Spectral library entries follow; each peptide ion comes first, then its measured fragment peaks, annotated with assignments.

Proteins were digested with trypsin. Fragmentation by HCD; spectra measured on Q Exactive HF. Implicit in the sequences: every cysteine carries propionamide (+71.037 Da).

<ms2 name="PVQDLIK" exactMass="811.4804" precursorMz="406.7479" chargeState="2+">
<mz_array>60.045 69.071 70.066 72.081 84.045 84.081 86.097 87.056 88.040 101.071 102.055 110.072 120.081 129.102 130.086 136.076 147.113 169.133 173.128 175.119 197.128 199.180 201.123 215.139 228.134 229.117 233.165 244.092 260.196 325.186 343.160 357.176 373.279 440.213 456.243 470.259 525.301 599.342 616.365 715.435</mz_array>
<intensity_array>3 3 100 25 5 22 87 3 3 5 3 6 17 15 10 4 12 18 6 6 8 5 11 3 2 3 3 7 6 3 6 7 3 9 2 3 3 3 4 4</intensity_array>
<label>"" "" "P immonium" "V immonium" "Q-NH3 immonium" "K-NH3 immonium" "L/I immonium" "" "D immonium" "Q immonium" "" "" "" "y1-H2O" "y1-NH3" "" "y1" "a2" "" "" "b2" "" "int. DL-CO" "" "int. VQ" "int. DL" "" "int. QD" "y2" "b3" "int. VQD" "int. QDL" "y3" "b4" "int. VQDL" "int. QDLI" "" "y5-NH3" "y5" "y6"</label>
</ms2>
P(correct): 85%